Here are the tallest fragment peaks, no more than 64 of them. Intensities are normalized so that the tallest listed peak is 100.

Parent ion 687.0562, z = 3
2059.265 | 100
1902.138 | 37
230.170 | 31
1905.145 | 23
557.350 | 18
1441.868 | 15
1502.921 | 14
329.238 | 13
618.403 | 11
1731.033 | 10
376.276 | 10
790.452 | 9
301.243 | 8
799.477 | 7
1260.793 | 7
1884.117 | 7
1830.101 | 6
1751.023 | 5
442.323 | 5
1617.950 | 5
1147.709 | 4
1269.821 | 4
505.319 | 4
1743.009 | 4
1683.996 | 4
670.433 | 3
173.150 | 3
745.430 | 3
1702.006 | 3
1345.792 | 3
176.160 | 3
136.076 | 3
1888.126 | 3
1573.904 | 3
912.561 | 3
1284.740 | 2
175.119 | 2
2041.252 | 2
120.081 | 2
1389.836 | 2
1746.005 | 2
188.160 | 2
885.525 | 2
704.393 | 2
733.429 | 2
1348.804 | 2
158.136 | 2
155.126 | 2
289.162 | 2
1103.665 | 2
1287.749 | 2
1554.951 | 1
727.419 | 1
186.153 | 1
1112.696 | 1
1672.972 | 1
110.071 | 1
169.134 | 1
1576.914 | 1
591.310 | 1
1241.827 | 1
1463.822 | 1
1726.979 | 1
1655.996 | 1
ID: [TMT6plex]-VLDSTPVLDSVLSESLR
How sure: 0.90
Mods: a TMT 6/10/11-plex tag on the N-terminus
Elemental formula: C87[13C]4H156N21[15N]O31
Calculated monoisotopic mass: 2058.1411 Da
Precursor error: +2.7 ppm
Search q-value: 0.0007
Protein: Prostacyclin synthase (PTGIS, Q16647)
Measured neutral mass: 2058.147 Da
Residues the ladder does not order: S4-T5, P6-V11, S13-L16
Ion assignments:
175.12 y1
230.17 cleaved tag
301.24 a1
329.24 b1
442.32 b2
557.35 b3
591.31 y5
704.39 y6
727.42 b5-H2O
745.43 b5

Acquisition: The sample is from Homo sapiens. The sample: material: esophageal biopsy; multiplexed: Barrett's esophagus, paired adjacent normal and non-Barrett's control biopsies. Protease for the digest: trypsin. Spectrometer: Q Exactive HF-X. Peaks come from MaxQuant's processed lists, in which most multiply charged fragments are given as 1+.